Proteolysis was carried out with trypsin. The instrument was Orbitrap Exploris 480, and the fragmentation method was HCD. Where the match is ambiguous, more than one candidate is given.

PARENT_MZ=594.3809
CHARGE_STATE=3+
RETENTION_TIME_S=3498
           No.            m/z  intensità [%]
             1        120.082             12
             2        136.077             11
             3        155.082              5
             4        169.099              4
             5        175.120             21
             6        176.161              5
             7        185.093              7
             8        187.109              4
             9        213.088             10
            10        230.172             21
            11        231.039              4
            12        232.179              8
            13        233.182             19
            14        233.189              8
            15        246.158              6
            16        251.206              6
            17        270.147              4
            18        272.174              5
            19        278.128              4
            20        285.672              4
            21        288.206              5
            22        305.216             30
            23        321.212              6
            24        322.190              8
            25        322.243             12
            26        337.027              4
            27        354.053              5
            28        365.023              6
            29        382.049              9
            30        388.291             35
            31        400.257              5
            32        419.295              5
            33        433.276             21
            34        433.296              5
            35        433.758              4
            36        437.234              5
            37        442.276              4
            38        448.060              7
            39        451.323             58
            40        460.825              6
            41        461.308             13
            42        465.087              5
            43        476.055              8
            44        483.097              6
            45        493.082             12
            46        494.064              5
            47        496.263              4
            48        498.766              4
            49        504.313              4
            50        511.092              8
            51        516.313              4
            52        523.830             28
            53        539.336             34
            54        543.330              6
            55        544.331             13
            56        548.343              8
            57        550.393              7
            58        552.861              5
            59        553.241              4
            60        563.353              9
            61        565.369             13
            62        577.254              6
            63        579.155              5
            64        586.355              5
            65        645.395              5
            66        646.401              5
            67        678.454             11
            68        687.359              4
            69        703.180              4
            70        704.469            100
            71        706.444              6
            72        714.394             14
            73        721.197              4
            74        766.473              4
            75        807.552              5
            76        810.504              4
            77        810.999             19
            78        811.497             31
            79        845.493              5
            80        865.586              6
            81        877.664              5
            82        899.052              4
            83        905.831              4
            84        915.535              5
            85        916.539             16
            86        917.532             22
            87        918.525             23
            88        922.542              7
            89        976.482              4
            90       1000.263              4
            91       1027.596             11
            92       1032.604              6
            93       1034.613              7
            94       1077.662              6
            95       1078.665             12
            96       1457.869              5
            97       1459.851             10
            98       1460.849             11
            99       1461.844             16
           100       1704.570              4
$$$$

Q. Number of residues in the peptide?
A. 8 amino acid residues.

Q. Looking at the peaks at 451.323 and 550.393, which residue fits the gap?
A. With a residue mass of 99.068, valine (V) matches the gap of 99.070.

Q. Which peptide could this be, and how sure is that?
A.
#1 [TMTpro]-QK[TMTpro]PDPGVK[TMTpro] (confidence 0.90)

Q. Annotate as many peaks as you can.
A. 305.216 = cleaved tag, 433.276 = b1, 433.296 = b2++, 451.323 = y1, 539.336 = b4++, 550.393 = y2, 645.395 = int K[TMTpro]PD, 704.469 = y4, 865.586 = b2, 1077.662 = b4

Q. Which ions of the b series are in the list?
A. b1, b2 and b4.

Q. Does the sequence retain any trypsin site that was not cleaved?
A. None present.

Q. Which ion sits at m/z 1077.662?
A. mz=1077.662; ion=b4; description=the first 4 residues (QKPD), charge 1+

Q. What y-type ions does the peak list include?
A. y1, y2 and y4.